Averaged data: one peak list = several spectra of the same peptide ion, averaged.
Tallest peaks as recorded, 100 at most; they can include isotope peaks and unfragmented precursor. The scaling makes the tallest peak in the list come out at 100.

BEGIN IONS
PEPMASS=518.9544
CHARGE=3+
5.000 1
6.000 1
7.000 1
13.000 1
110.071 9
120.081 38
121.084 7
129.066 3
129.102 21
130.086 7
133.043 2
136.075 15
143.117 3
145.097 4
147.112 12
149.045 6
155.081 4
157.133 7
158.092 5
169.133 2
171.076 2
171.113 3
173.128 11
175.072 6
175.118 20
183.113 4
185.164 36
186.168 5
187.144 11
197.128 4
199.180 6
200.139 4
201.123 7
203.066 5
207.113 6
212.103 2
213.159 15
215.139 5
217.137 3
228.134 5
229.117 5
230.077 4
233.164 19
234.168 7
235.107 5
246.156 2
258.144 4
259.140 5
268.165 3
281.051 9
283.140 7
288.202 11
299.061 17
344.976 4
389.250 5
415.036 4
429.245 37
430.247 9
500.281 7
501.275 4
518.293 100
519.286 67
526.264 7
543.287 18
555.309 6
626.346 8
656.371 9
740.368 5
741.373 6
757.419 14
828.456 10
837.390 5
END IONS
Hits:
1. VLLDNATATINPGQK 99%
Theoretical neutral mass: 1553.8413 Da
Explained intensity: 31%
Source protein: Probable ATP-binding protein YheS (yheS, P63389)
Organism: Escherichia coli
Matched peaks:
129.102 → y1-H2O
130.086 → y1-NH3
147.112 → y1
185.164 → a2
186.168 → a2 M+1
213.159 → b2
258.144 → y2-NH3
283.140 → internal-PGQ
429.245 → y4
430.247 → y4 M+1
526.264 → y5-NH3
543.287 → y5
555.309 → b5
626.346 → b6
656.371 → y6
757.419 → y7
828.456 → y8

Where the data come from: The biological source of the sample is Escherichia coli. MS/MS fragmentation: HCD.